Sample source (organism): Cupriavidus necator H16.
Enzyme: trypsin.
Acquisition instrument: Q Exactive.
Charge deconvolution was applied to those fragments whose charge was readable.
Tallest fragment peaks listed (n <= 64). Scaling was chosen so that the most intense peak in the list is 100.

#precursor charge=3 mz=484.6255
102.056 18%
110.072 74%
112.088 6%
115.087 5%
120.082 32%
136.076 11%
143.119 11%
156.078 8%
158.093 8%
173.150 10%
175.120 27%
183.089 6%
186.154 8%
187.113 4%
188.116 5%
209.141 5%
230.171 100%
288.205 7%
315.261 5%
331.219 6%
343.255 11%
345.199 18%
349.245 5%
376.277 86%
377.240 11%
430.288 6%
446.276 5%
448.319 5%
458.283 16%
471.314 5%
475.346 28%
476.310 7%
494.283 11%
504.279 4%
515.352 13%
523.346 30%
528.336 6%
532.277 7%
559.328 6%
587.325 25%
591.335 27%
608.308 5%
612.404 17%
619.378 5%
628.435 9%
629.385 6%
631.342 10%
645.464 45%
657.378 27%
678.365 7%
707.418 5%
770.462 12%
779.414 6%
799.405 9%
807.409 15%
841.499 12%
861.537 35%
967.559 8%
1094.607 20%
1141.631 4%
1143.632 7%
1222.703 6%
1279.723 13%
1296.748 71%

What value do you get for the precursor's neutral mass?
Result 1450.855 Da; calc: (m/z − 1.00728) × 3.

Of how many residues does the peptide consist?
Residue count: 8.

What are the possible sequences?
[TMT6plex]-FVDSEIRK[TMT6plex]
Est. probability: 99%
Competing matches: none

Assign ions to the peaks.
| m/z | ion |
|---|---|
| 230.171 | cleaved tag |
| 376.277 | y1 |
| 645.464 | y3 |
| 861.537 | y5 |
| 120.082 | imm. F |
| 591.335 | b3 |
| 102.056 | imm. E |
| 807.409 | b5 |
| 515.352 | y2-17 |
| 377.240 | b1 |
| 628.435 | y3-17 |
| 476.310 | b2 |
| 678.365 | b4 |
| 779.414 | a5 |
| 112.088 | imm. R-17 |
| 448.319 | a2 |
| 349.245 | a1 |

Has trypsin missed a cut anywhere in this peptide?
After R7; 1 in total.

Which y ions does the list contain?
y1, y3 and y5.

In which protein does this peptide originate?
Probable extra-cytoplasmic solute receptor (H16_B1450, Q0K186), residues 299 to 306.

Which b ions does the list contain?
b1, b2, b3, b4 and b5.